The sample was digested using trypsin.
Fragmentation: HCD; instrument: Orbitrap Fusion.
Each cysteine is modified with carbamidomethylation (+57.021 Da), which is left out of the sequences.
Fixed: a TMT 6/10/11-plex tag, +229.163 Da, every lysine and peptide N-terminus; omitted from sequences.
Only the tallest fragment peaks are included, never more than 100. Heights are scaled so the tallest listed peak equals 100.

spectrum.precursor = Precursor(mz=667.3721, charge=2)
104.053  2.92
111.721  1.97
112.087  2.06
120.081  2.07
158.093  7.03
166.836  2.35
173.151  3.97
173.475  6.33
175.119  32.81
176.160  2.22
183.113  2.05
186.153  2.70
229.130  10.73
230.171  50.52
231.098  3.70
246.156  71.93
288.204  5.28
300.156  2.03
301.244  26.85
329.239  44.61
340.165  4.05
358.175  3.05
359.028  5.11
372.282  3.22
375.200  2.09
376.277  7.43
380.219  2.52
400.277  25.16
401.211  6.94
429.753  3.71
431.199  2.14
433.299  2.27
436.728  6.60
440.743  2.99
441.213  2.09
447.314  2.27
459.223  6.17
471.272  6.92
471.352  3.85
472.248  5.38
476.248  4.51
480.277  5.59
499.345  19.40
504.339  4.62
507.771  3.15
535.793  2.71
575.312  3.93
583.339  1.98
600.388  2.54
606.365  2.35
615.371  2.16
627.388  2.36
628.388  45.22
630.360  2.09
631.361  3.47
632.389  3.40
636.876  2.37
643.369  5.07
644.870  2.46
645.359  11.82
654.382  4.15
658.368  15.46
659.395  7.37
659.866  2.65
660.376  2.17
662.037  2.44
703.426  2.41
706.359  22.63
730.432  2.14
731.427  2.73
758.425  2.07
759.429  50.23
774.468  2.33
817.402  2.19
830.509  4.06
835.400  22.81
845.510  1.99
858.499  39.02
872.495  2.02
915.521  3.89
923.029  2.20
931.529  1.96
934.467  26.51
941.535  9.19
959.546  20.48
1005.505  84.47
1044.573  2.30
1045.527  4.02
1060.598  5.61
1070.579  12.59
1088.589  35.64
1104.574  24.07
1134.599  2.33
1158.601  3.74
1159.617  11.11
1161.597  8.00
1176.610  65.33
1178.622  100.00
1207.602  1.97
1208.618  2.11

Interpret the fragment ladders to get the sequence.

Precursor: m/z 667.3721; charge: 2+; neutral mass: 1332.730 Da.

y ladder, read from the C-terminal end, beginning with water plus a proton (19.018):
y1 175.119: +156.101 = R
y2 246.156: +71.037 = A
y3 375.200: +129.044 = E
y4 476.248: +101.048 = T
y5 575.312: +99.064 = V
y6 706.359: +131.047 = M
y7 835.400: +129.041 = E
y8 934.467: +99.067 = V
y9 1005.505: +71.038 = A
Remaining mass between the last y ion and MH+: 328.23 = V with the terminal +229.16

b series (read from the N-terminus; start 1.007, a proton):
b1 329.239: +328.232 = V with the terminal +229.16
b2 400.277: +71.038 = A
b3 499.345: +99.068 = V
b4 628.388: +129.043 = E
b5 759.429: +131.041 = M
b6 858.499: +99.070 = V
b7 959.546: +101.047 = T
b8 1088.589: +129.043 = E
b9 1159.617: +71.028 = A
The last b ion falls 156.11 short of MH+ minus water, which corresponds to R

VAVEMVTEAR is the matched peptide, and its calculated mass is 1332.727 Da.

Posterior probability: 99%
Ions assigned: 104.05: immonium M | 112.09: immonium R-NH3 | 158.09: y1-NH3+ | 175.12: y1+ | 229.13: y2-NH3+ | 230.17: whole tag | 231.10: TE internal | 246.16: y2+ | 300.16: AVE internal | 301.24: a1+ | 329.24: b1+ | 358.18: y3-NH3+ | 372.28: a2+ | 375.20: y3+ | 400.28: b2+ | 431.20: AVEM internal | 459.22: y4-NH3+ | 471.35: a3+ | 476.25: y4+ | 499.35: b3+ | 575.31: y5+ | 628.39: b4+ | 658.37: prec-H2O++ | 706.36: y6+ | 759.43: b5+ | 835.40: y7+ | 858.50: b6+ | 934.47: y8+ | 941.54: b7-H2O+ | 959.55: b7+ | 1005.51: y9+ | 1060.60: a8+ | 1070.58: b8-H2O+ | 1088.59: b8+ | 1159.62: b9+